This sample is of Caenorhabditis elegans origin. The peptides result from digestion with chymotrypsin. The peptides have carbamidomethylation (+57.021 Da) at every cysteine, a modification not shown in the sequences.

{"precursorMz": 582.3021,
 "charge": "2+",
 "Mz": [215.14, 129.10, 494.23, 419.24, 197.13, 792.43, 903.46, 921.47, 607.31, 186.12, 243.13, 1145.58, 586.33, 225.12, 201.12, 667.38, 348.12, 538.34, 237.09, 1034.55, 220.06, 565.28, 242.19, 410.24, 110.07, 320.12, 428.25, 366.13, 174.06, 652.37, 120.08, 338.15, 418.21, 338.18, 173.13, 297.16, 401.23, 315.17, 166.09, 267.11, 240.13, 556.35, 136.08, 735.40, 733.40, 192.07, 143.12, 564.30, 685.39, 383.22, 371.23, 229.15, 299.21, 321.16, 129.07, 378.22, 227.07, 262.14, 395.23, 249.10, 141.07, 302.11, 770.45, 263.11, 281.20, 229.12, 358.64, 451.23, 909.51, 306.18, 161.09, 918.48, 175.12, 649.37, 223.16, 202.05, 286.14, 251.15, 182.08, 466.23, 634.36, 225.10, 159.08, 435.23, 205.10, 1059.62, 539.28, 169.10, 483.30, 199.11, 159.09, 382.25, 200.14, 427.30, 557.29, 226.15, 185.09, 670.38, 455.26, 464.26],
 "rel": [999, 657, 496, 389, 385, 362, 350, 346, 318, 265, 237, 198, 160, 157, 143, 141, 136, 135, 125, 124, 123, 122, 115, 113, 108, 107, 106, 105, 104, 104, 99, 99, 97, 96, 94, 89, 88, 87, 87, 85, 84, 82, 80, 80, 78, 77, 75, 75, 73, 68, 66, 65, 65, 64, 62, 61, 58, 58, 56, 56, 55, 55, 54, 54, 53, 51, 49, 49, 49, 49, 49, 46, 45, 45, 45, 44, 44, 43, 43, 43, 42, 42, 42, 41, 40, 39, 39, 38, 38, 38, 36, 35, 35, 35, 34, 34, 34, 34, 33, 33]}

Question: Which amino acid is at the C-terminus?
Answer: Tryptophan, written W.

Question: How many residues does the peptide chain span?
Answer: 9 amino acid residues.

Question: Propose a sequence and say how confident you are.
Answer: ELEGKIKEW[+31.9898], probability 90%

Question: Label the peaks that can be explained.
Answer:
237.09  y1
366.13  y2
494.23  y3
607.31  y4
735.40  y5
792.43  y6
921.47  y7
1034.55  y8
243.13  b2
557.29  b5
670.38  b6
464.26  b8++
348.12  y2-H2O
903.46  y7-H2O
225.12  b2-H2O
539.28  b5-H2O
652.37  b6-H2O
909.51  b8-H2O
455.26  b8-H2O++
215.14  a2
297.16  int. EGK-H2O
299.21  int. GKI
315.17  int. EGK
371.23  int. IKE
427.30  int. GKIK
428.25  int. LEGK
159.09  imm(W)

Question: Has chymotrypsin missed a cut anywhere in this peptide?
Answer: 1 (after L2).